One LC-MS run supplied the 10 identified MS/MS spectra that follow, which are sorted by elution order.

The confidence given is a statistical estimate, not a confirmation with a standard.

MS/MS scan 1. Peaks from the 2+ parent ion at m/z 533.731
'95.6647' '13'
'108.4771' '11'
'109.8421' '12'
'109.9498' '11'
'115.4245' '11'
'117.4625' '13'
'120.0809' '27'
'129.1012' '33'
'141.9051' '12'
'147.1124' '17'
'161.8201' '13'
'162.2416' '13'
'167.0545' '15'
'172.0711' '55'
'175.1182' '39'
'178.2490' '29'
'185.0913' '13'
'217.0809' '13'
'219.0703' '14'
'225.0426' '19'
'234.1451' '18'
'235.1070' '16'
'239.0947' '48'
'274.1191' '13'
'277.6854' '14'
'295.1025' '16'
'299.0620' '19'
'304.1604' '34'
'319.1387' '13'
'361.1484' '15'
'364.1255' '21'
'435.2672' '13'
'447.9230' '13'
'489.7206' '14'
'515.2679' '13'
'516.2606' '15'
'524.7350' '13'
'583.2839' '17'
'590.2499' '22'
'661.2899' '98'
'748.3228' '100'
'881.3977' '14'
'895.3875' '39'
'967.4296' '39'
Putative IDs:
  GNFSGANDER, probability 99%
Fragment annotation: 120.08 = immonium F, 172.07 = b2, 175.12 = y1, 235.11 = internal-FS, 304.16 = y2, 319.14 = b3, 661.29 = y6, 748.32 = y7, 895.39 = y8

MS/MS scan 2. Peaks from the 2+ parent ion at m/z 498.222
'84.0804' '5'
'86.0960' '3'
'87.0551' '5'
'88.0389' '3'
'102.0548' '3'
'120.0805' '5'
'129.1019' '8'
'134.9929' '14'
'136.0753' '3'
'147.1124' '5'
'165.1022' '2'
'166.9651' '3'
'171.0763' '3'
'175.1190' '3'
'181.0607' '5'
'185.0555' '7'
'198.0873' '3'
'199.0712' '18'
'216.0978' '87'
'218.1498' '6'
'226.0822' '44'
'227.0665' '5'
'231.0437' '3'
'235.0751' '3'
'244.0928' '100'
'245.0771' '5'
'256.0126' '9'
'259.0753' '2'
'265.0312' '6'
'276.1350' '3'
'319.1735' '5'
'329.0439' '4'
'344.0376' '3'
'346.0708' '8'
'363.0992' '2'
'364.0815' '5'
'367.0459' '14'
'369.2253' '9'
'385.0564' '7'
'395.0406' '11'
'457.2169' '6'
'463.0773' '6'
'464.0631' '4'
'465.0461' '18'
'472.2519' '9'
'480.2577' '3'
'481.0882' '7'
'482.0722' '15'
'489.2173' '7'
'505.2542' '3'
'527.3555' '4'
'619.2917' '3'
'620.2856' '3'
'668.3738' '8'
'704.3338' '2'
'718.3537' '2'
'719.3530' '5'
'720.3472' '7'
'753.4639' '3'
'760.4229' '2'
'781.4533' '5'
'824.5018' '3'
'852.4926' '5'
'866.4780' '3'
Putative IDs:
  QM(+15.99)TNWGSR, probability 90%
Fragment annotation: 87.06 = immonium N, 175.12 = y1, 259.08 = b2-NH3, 319.17 = y3, 489.22 = parent-H2O++, 505.25 = y4, 619.29 = y5, 720.35 = y6

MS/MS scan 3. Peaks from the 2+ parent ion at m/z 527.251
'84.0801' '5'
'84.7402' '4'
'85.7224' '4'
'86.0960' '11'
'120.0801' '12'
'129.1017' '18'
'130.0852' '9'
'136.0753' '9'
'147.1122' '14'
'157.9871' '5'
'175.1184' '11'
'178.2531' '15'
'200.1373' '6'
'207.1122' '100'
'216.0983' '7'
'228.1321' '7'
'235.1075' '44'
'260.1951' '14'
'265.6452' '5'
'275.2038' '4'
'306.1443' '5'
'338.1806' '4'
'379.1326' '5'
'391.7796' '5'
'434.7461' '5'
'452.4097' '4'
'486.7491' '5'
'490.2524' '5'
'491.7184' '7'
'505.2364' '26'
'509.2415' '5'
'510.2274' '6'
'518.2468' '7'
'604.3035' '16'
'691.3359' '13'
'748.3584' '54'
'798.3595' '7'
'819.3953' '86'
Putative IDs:
  SFAGSVSNER, probability 99%
Fragment annotation: 120.08 = immonium F, 175.12 = y1, 207.11 = a2, 216.10 = internal-AGS, 235.11 = b2, 306.14 = b3, 505.24 = y4, 518.25 = parent-H2O++, 604.30 = y5, 691.34 = y6, 748.36 = y7, 819.40 = y8

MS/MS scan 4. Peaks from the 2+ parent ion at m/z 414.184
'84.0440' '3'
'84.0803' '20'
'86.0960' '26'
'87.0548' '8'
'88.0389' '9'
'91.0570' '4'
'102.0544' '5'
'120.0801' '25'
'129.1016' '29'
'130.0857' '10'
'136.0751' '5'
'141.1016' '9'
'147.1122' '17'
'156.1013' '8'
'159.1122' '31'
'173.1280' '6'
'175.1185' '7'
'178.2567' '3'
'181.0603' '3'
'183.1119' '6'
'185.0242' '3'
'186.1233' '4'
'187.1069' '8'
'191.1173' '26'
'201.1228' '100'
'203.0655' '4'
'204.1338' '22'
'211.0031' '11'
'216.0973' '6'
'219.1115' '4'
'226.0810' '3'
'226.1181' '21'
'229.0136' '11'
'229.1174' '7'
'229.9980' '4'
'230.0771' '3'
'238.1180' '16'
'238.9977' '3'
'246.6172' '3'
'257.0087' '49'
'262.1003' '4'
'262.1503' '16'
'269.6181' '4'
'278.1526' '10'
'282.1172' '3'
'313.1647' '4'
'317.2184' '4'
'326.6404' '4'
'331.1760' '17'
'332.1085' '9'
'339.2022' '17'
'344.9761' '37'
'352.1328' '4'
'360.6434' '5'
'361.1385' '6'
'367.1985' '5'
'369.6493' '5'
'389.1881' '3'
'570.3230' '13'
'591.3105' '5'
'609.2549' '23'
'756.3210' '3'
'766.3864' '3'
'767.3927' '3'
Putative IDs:
  AFSDEMK, probability 90%
Fragment annotation: 84.04 = immonium E-H2O, 84.08 = immonium K-NH3, 88.04 = immonium D, 102.05 = immonium E, 120.08 = immonium F, 129.10 = y1-H2O, 130.09 = y1-NH3, 147.11 = y1, 191.12 = a2, 219.11 = b2, 278.15 = y2, 389.19 = y3-H2O, 609.25 = y5, 756.32 = y6

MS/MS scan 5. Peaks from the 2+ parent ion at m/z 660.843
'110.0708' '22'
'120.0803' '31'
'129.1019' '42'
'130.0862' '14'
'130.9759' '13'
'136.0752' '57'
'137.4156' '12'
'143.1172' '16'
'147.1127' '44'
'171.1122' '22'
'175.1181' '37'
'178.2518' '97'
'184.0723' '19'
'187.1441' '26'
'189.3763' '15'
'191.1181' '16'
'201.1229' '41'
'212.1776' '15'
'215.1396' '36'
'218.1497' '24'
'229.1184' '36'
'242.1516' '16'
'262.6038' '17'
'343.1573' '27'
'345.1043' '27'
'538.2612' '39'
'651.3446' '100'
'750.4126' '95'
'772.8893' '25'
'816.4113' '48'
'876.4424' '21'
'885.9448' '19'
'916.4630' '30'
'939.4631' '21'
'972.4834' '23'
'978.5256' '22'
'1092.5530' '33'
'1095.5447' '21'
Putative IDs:
  LDNDLVIESFR, probability 99%
Fragment annotation: 120.08 = immonium F, 175.12 = y1, 201.12 = a2, 229.12 = b2, 343.16 = b3, 345.10 = internal-DND, 538.26 = y4, 651.34 = y5, 750.41 = y6, 978.53 = y8, 1092.55 = y9

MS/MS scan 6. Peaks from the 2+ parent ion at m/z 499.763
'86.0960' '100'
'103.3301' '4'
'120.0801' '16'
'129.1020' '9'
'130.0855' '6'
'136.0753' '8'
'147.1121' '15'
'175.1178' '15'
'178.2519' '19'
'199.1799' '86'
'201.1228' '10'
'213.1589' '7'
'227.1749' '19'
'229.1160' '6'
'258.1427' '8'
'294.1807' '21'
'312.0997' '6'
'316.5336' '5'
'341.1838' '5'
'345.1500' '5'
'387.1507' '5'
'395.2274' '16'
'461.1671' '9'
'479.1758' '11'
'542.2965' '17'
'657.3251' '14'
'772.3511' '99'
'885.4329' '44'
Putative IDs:
  LLDDFTFK, probability 99%
Fragment annotation: 86.10 = immonium L/I, 120.08 = immonium F, 129.10 = y1-H2O, 130.09 = y1-NH3, 147.11 = y1, 199.18 = a2, 201.12 = internal-LD-CO, 227.17 = b2, 229.12 = internal-LD, 294.18 = y2, 395.23 = y3, 479.18 = internal-DDFT, 542.30 = y4, 657.33 = y5, 772.35 = y6, 885.43 = y7

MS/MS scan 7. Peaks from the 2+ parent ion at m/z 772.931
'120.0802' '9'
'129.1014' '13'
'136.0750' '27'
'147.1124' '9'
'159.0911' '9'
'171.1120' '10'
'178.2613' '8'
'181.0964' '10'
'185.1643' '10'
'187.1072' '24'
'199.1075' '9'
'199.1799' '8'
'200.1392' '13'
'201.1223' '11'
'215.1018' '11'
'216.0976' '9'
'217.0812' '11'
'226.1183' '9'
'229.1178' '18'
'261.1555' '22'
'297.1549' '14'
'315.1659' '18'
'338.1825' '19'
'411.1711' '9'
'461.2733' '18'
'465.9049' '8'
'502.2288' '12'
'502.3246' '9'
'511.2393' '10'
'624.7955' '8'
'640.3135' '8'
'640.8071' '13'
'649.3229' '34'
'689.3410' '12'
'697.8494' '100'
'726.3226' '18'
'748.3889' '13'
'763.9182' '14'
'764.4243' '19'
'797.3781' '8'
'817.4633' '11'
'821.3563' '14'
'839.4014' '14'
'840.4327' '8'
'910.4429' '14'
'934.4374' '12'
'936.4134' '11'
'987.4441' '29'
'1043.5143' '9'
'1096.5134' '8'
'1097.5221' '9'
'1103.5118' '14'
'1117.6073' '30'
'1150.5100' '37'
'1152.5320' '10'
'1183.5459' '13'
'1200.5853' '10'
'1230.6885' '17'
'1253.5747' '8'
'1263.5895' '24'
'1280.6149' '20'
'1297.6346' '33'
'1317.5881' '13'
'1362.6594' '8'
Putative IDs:
  QSVISNVDSILLEK, probability 90%
Fragment annotation: 129.10 = y1-H2O, 147.11 = y1, 216.10 = b2, 297.15 = b3-H2O, 315.17 = b3, 502.32 = y4, 763.92 = parent-H2O++, 764.42 = parent-H2O++ M+1, 817.46 = y7, 1117.61 = y10, 1230.69 = y11
Probably mixed in: YTPSWALSWDYR (2+), giving 338.18 = y2, 726.32 = y5, 839.40 = y6, 910.44 = y7, 1096.51 = y8, 1183.55 = y9

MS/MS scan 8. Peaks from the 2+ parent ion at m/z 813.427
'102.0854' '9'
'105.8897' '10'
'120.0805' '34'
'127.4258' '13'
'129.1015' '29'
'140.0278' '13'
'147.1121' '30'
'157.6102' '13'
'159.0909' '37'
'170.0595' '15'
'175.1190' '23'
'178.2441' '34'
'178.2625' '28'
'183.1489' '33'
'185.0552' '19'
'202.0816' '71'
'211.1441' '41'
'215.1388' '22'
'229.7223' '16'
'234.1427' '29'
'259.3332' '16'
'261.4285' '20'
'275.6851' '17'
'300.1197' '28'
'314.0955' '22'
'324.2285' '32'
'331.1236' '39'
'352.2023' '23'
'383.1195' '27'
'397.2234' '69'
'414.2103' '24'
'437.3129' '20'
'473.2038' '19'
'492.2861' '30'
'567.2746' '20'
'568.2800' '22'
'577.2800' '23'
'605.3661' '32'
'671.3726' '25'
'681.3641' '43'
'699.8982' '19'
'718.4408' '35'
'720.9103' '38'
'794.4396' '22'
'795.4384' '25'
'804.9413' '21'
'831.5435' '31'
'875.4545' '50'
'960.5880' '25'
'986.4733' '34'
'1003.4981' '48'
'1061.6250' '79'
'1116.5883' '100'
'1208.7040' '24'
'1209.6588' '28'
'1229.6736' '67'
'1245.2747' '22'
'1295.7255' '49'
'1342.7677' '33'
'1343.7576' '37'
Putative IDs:
  SNESFTEILLTMIK, probability 99%
Fragment annotation: 120.08 = immonium F, 129.10 = y1-H2O, 147.11 = y1, 185.06 = b2-NH3, 202.08 = b2, 314.10 = b3-NH3, 331.12 = b3, 492.29 = y4, 605.37 = y5, 718.44 = y6, 831.54 = y7, 960.59 = y8, 1061.63 = y9, 1208.70 = y10, 1295.73 = y11

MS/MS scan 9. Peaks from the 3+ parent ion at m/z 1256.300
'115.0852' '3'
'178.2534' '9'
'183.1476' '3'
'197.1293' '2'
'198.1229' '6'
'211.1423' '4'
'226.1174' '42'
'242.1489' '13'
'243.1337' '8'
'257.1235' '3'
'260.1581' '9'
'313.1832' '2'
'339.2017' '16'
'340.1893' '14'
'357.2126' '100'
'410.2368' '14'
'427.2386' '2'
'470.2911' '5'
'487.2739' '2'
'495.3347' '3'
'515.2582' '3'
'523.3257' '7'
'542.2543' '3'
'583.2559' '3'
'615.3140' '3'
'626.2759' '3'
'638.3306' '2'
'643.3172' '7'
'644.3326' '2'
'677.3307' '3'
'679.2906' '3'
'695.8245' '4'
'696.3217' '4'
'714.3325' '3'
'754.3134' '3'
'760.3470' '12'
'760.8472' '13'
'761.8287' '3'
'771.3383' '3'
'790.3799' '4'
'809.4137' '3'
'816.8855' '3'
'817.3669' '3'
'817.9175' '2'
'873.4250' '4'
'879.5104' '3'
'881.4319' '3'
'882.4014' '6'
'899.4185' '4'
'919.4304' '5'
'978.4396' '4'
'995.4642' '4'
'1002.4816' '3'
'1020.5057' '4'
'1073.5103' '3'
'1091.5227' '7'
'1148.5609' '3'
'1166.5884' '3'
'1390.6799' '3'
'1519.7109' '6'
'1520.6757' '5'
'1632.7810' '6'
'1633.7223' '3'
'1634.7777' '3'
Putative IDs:
  IGC[+71.0371]GLQFETAGNQELLMLQQGLDADGNPLQALPQL, probability 90%
Fragment annotation: 183.15 = internal-PL-CO, 198.12 = internal-PQ-CO, 211.14 = internal-PL, 226.12 = internal-PQ, 242.15 = y2-H2O, 243.13 = y2-NH3, 257.12 = internal-QQ, 260.16 = y2, 313.18 = internal-LQA, 339.20 = y3-H2O, 340.19 = y3-NH3, 357.21 = y3, 410.24 = internal-PLQA, 470.29 = y4, 515.26 = b5, 523.33 = internal-PLQAL, 643.32 = b6, 790.38 = b7, 919.43 = b8, 1002.48 = b9-H2O, 1073.51 = b10-H2O, 1091.52 = b10, 1148.56 = b11, 1519.71 = b14, 1632.78 = b15

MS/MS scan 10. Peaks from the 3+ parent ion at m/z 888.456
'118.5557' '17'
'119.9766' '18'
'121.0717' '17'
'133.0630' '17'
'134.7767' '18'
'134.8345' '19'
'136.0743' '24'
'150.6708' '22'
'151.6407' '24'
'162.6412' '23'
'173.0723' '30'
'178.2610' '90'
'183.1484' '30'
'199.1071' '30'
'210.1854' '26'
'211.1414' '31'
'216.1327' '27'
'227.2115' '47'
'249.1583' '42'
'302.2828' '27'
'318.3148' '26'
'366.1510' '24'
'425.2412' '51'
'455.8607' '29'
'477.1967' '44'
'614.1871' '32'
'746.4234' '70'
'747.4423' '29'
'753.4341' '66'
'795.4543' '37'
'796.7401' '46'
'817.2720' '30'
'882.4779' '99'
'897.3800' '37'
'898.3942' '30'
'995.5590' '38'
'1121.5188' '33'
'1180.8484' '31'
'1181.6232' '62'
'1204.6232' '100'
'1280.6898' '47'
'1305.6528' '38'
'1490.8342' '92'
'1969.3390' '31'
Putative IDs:
  IYPTYDFC[+71.0371]VPIVDAIEGVTHALR, probability 90%
Fragment annotation: 136.07 = immonium Y, 249.16 = a2, 425.24 = internal-PIVD, 477.20 = internal-PTYD, 753.43 = y7, 795.45 = y15++, 882.48 = y8, 995.56 = y9, 1181.62 = y11, 1280.69 = y12, 1490.83 = y14

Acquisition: Yeast (Saccharomyces cerevisiae) strains expressing HA-tagged Tom40 or a Tom40-18 variant were compared with a pdr5-deletion strain carrying the empty p426-ADH vector, four replicates each. The design likely probes proteins associated with the mitochondrial outer membrane translocase Tom40. Recorded for this sample: organism: Saccharomyces cerevisiae. Protease used: trypsin. How were the ions fragmented? By HCD.